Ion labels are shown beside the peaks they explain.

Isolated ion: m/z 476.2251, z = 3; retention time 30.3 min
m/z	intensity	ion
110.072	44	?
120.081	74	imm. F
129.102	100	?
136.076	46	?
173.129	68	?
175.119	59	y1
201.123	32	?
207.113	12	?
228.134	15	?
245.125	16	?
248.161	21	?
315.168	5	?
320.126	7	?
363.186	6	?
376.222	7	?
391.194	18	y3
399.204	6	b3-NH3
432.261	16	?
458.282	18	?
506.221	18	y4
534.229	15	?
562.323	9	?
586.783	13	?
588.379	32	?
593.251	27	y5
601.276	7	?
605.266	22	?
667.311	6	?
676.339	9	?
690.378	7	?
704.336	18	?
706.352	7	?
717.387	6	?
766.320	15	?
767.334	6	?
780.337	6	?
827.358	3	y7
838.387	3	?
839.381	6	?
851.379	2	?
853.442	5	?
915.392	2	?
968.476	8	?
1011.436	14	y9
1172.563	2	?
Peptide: WTKPSSFSDSER
Certainty: 99%
Other possibilities: n/a
Modifications: none; Molecular formula: C62H91N17O22; Calculated mass: 1425.6525 Da; Precursor error: +0.7 ppm; Share of listed intensity explained: 26%; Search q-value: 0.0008; Source protein: LEM domain-containing protein 2 (Lemd2, Q6DVA0); Location: 500-511; Species: Mus musculus; Observed mass: 1425.653 Da; Residues the ladder does not order: W1-K3, P4-S5, S6-F7, S10-E11

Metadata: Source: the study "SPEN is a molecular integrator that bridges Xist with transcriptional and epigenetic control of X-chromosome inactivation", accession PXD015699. Organism: Mus musculus. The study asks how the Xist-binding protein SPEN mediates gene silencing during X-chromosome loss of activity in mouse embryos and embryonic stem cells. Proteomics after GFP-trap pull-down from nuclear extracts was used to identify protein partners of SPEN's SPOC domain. The sample: material: nuclear extract; extract: GFP-trap immunoprecipitate. Protein digestion was performed with trypsin. How were the spectra acquired? On Q Exactive HF-X, using HCD.